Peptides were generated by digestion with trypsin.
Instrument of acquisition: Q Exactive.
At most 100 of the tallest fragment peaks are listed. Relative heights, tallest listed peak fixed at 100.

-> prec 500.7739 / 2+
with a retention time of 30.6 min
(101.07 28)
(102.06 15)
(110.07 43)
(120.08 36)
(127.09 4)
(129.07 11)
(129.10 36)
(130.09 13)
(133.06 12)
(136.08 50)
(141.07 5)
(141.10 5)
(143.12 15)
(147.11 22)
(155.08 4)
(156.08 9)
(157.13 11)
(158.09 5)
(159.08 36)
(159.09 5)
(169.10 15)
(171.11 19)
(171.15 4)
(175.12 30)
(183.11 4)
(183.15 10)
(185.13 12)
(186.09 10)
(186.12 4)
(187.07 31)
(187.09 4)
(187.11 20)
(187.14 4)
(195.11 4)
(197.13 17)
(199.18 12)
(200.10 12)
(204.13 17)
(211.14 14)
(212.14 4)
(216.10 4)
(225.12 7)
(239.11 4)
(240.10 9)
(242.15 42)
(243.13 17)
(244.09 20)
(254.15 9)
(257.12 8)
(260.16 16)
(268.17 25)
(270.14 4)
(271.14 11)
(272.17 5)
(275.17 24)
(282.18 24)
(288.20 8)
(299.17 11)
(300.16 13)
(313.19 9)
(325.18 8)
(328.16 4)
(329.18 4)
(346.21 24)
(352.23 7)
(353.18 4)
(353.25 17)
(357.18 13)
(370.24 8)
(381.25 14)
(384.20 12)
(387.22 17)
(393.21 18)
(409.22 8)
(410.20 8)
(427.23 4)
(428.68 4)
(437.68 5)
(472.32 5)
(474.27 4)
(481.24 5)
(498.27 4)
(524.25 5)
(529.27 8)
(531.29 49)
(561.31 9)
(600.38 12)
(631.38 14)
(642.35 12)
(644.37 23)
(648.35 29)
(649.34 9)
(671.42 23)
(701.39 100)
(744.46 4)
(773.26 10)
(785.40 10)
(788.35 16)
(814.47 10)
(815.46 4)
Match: DAIGLGQAAGK
Chance of being right: 0.99
Formula: C42H73N13O15
Cleavages seen: 9 of 10
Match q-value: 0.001
Peak identities: 701.39 y8, 531.29 y6, 242.15 internal-AIG, 129.10 y1-H2O, 159.08 a2, 187.07 b2, 101.07 Q immonium, 346.21 y4, 275.17 y3, 644.37 y7, 147.11 y1, 187.11 y2-NH3, 204.13 y2, 130.09 y1-NH3, 300.16 b3, 357.18 b4, 200.10 internal-AAG, 299.17 internal-LGQ, 271.14 internal-QAA, 814.47 y9, 257.12 internal-GQA, 186.12 y2-H2O, 474.27 y5, 328.16 internal-GQAA, 329.18 y4-NH3